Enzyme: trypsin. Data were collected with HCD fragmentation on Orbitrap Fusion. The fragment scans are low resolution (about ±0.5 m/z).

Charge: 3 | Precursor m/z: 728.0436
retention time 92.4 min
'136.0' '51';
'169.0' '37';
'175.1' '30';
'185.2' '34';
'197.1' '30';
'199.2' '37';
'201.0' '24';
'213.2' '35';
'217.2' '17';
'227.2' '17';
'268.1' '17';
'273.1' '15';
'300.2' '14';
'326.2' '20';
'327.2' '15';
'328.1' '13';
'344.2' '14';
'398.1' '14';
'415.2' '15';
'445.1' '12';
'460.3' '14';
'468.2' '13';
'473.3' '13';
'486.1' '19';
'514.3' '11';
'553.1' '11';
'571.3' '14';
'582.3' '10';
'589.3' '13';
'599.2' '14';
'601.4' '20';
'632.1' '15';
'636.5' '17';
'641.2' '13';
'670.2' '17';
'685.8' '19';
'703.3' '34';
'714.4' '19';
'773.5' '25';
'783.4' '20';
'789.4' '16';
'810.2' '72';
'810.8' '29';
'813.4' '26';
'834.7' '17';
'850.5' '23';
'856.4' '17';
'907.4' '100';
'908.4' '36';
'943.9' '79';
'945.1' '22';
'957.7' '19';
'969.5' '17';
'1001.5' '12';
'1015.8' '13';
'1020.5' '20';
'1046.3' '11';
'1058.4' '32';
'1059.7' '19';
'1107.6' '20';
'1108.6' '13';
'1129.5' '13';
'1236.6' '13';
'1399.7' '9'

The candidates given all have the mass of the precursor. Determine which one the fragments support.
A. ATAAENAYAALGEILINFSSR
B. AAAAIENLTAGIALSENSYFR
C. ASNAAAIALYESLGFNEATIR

Candidate C, ASNAAAIALYESLGFNEATIR.

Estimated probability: 0.99
Peak annotations: 175.1 y1, 460.3 y4, 589.3 y5, 703.3 y6, 850.5 y7, 907.4 y8, 1020.5 y9, 1107.6 y10, 1236.6 y11, 1399.7 y12, 273.1 b3, 344.2 b4, 415.2 b5, 486.1 b6, 599.2 b7, 670.2 b8, 783.4 b9, 326.2 b4-H2O, 398.1 b5-NH3, 468.2 b6-H2O, 571.3 y5-H2O or a7, 136.0 immonium Y, 908.4 y8 isotope, 1108.6 y10 isotope